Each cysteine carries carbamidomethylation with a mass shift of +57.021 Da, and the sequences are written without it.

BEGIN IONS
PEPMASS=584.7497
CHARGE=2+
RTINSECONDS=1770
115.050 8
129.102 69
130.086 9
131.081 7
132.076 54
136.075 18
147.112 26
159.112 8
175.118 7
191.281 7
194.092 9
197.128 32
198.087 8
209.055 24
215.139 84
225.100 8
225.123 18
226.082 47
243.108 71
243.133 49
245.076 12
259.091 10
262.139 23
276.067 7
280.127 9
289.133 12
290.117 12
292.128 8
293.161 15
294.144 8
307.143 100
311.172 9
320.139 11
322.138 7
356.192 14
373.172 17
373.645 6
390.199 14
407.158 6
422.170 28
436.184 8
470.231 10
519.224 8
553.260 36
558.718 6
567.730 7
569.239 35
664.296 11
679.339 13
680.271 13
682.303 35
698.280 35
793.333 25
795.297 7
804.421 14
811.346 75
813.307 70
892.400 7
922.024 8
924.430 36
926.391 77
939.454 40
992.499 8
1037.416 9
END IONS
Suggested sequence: NQLDEFDCK [0.99]
Mods: only the fixed ones
Monoisotopic mass: 1167.4866 Da
Matched intensity: 44%
Backbone bonds with an ion: 7 of 8
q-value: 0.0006
Taxon: Flavobacterium johnsoniae
Residues whose order the peaks leave open: N1-Q2
What each peak is: 129.102 (y1-H2O), 130.086 (y1-NH3), 147.112 (y1), 225.100 (b2-H2O), 226.082 (b2-NH3), 243.108 (b2), 289.133 (y2-H2O), 290.117 (y2-NH3), 307.143 (y2), 356.192 (b3), 407.158 (y6++), 422.170 (y3), 569.239 (y4), 680.271 (y5-H2O), 698.280 (y5), 795.297 (y6-H2O), 813.307 (y6), 926.391 (y7), 1037.416 (y8-NH3)
Another precursor seems to contribute: ELIEEYQDK/2 at m/z 583.78, with 243.133 (b2), 262.139 (y2), 390.199 (y3), 553.260 (y4), 682.303 (y5), 811.346 (y6), 924.430 (y7)

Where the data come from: Sampled organism(s): Flavobacterium johnsoniae UW101. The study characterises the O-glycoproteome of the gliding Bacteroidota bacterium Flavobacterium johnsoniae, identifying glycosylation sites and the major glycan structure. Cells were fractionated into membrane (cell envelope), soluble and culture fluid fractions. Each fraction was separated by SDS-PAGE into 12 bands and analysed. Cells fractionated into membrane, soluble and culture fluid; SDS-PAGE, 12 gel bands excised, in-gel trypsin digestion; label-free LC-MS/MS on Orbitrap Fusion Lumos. Conditions of this sample: strain: UW101; extract: SDS-PAGE gel bands, trypsin digest. The sample was digested using trypsin. Spectrometer: Orbitrap Fusion Lumos.